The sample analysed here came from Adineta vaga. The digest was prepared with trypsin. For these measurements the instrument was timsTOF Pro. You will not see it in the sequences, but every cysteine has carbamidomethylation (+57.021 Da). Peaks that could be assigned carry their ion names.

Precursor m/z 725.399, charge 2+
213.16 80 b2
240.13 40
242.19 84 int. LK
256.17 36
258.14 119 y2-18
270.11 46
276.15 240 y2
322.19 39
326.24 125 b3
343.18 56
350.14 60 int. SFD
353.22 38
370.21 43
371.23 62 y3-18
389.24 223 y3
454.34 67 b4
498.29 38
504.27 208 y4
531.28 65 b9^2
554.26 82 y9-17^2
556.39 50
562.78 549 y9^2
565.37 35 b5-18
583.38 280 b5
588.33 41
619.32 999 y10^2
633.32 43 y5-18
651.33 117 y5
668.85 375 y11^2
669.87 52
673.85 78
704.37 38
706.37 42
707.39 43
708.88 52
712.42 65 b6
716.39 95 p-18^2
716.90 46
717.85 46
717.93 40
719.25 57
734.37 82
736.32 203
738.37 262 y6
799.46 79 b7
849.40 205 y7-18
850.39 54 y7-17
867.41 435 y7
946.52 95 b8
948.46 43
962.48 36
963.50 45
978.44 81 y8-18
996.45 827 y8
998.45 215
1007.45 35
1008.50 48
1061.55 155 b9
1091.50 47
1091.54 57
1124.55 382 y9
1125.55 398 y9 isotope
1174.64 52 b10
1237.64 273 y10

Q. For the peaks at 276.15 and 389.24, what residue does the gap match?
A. With a residue mass of 113.08, leucine or isoleucine (L/I) matches the gap of 113.09.

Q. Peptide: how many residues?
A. It contains 12 residues.

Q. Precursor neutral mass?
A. 1448.783 Da, i.e. (m/z − 1.00728) × 2.

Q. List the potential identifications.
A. LVLKEESFDLEK (prob. 99%)

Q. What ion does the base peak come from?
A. m/z 619.32 is labelled y10^2, which refers to the last 10 residues (LKEESFDLEK), charge 2+.

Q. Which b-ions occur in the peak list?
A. b2, b3, b4, b5, b6, b7, b8, b9 and b10.

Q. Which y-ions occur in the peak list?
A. y2, y3, y4, y5, y6, y7, y8, y9, y10 and y11.

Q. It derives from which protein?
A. Protein DIS3 homolog (EDS130_LOCUS1070, A0A813N752, Adineta ricciae), residues 207 to 218 (other genes whose proteins hold it: 7).